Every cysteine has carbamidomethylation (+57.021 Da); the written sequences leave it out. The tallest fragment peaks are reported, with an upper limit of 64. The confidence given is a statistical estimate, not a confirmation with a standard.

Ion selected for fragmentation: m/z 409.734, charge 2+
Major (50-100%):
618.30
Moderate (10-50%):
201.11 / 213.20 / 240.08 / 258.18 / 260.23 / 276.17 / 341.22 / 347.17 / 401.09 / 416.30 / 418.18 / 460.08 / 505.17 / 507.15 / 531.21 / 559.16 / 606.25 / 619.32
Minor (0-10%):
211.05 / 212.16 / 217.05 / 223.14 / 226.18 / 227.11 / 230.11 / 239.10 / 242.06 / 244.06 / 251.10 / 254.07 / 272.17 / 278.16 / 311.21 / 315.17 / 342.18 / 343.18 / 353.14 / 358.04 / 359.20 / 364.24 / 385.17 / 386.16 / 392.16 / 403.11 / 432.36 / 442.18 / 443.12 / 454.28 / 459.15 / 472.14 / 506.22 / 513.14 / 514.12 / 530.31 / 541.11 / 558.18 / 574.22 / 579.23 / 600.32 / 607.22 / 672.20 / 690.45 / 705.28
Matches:
1) SLLSAAEK (very high, 99%)
Modifications: none
Molecular formula: C35H63N9O13
Theoretical neutral mass: 817.4545 Da
Share of listed intensity explained: 38%
Bond coverage: 5 of 7
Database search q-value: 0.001
Protein: Uncharacterized oxidoreductase YurR (yurR, O32159)
Residues: 159-166
Organism: Bacillus subtilis
Observed mass: 817.453 Da
Order not shown by the fragments: S1-L2, E7-K8
Marked peaks:
- 201.11: b2
- 258.18: y2-H2O
- 276.17: y2
- 347.17: y3
- 418.18: y4
- 454.28: b5-H2O
- 472.14: b5
- 505.17: y5
- 506.22: y5 M+1
- 600.32: y6-H2O
- 618.30: y6
- 619.32: y6 M+1

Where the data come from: The origin of the sample is Bacillus subtilis subsp. subtilis NCIB 3610 = ATCC 6051 = DSM 10. Recorded for this sample: strain: NCIB 3610; material: pellicle biofilm cells; time: 28 h. Peptides were generated by digestion with trypsin. Spectra were acquired by HCD fragmentation. Fragment m/z values are accurate only to about 0.5.